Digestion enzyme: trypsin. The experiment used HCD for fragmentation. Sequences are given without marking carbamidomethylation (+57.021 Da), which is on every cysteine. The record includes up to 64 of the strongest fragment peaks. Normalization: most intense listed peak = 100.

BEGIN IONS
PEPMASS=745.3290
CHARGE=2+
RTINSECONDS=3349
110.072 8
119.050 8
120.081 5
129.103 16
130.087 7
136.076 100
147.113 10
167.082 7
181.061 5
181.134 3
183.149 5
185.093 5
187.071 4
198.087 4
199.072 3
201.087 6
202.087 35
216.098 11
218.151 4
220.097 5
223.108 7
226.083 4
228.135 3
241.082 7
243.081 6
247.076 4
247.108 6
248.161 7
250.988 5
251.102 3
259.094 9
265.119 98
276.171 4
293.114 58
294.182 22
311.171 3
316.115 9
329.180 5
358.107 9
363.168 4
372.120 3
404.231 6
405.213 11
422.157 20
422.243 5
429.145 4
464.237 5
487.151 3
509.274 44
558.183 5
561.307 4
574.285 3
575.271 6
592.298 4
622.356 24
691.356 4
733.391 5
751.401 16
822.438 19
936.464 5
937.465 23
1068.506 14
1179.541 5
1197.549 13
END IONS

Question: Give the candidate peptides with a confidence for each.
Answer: YEEMN[+0.9840]AEISQFK - almost certain

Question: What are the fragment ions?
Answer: [(120.081, "imm(F)"), (129.103, "y1-18"), (130.087, "y1-17"), (136.076, "imm(Y)"), (147.113, "y1"), (187.071, "internal N[+0.9840]A"), (198.087, "internal SQ-18"), (201.087, "internal AE"), (216.098, "internal SQ"), (241.082, "internal EE-18"), (247.076, "internal MN[+0.9840]"), (259.094, "internal EE"), (265.119, "a2"), (276.171, "y2-18"), (293.114, "b2"), (294.182, "y2"), (311.171, "internal ISQ-18"), (316.115, "internal N[+0.9840]AE"), (329.180, "internal ISQ"), (363.168, "internal SQF"), (404.231, "y3-18"), (405.213, "y3-17"), (422.157, "b3"), (422.243, "y3"), (509.274, "y4"), (622.356, "y5"), (733.391, "y6-18"), (751.401, "y6"), (822.438, "y7"), (937.465, "y8"), (1068.506, "y9"), (1179.541, "y10-18"), (1197.549, "y10")]

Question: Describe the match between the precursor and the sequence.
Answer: From the calculated m/z, 745.3294, an error of -0.5 ppm follows.

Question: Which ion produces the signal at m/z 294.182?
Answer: m/z 294.182 corresponds to y2, i.e. the last 2 residues (FK), charge 1+.